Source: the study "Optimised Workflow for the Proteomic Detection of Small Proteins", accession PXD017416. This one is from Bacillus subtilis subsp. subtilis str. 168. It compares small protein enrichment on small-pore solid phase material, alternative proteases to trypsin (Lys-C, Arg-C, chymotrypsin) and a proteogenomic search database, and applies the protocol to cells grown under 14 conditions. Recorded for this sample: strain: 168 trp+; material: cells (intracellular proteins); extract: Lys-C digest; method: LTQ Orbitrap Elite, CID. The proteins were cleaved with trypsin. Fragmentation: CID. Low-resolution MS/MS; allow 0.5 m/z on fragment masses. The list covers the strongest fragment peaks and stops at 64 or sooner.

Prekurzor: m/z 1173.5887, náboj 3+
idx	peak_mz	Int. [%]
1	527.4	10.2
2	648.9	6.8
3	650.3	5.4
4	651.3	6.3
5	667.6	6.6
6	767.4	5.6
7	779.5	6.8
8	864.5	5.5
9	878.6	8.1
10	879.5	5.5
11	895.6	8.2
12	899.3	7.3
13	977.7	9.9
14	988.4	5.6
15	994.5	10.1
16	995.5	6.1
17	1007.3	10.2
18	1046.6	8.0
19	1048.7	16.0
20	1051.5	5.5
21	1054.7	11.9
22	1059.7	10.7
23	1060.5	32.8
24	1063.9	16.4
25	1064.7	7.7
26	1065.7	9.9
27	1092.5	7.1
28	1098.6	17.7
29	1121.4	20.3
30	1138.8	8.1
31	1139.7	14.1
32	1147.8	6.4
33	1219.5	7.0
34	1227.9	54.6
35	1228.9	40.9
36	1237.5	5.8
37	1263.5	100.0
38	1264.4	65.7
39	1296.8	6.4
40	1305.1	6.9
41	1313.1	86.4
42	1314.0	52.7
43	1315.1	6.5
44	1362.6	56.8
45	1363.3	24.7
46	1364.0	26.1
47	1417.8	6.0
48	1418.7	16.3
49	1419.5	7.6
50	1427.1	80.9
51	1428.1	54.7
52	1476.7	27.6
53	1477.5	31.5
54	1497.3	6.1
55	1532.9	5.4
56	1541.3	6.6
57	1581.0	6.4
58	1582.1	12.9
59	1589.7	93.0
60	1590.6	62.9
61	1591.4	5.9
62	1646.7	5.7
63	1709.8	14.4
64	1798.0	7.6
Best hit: LNNPEVEVVAVNDLTDANMLAHLLQYDSVHGK (99%)
Modified residues: none | Calculated monoisotopic mass: 3517.7511 Da | Matched intensity: 50% | Backbone bonds with an ion: 13 of 31 | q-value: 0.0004 | From protein: Glyceraldehyde-3-phosphate dehydrogenase 1 (gapA, P09124) | Residues: 22-53 | Organism: Bacillus subtilis | Termini: one end was not made by the enzyme
Peak assignments:
m/z 527.4: y(5)
m/z 1046.6: y(9)
m/z 1296.8: y(11)
m/z 648.9: y(11)^2
m/z 899.3: y(16)^2
m/z 1007.3: y(18)^2
m/z 1063.9: y(19)^2
m/z 1121.4: y(20)^2
m/z 1227.9: y(22)^2
m/z 1263.5: y(23)^2
m/z 1313.1: y(24)^2
m/z 1362.6: y(25)^2
m/z 1427.1: y(26)^2
m/z 1476.7: y(27)^2
m/z 667.6: b(6)
m/z 895.6: b(8)
m/z 994.5: b(9)
m/z 1065.7: b(10)
m/z 1054.7: y(19)-H2O^2
m/z 1417.8: y(26)-H2O^2
m/z 650.3: b(6)-NH3
m/z 779.5: b(7)-NH3
m/z 1589.7: b(29)^2 or y(29)^2
m/z 995.5: b(9) M+1